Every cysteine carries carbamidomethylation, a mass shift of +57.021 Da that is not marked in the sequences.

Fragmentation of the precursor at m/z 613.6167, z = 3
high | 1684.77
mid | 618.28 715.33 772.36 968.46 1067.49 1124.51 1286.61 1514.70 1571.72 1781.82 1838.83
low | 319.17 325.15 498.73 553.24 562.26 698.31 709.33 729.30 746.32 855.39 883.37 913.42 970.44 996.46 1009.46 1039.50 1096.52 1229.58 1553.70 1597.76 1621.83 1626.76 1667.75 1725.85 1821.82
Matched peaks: no ion series assigned
Proposed sequence: none found
Measured neutral mass: 1837.828 Da

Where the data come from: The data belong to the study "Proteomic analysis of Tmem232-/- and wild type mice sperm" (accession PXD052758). Source species: Mus musculus. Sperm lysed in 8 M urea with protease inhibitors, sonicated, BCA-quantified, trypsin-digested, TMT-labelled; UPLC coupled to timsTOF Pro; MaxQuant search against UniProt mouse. Sample details: material: sperm from caudal epididymis; time: 8 weeks old; multiplexed genotypes: Tmem232 knockout and wild type. The protease used was trypsin. Instrument used: timsTOF Pro. Fragments with a clear isotope pattern were recalculated as singly charged ions.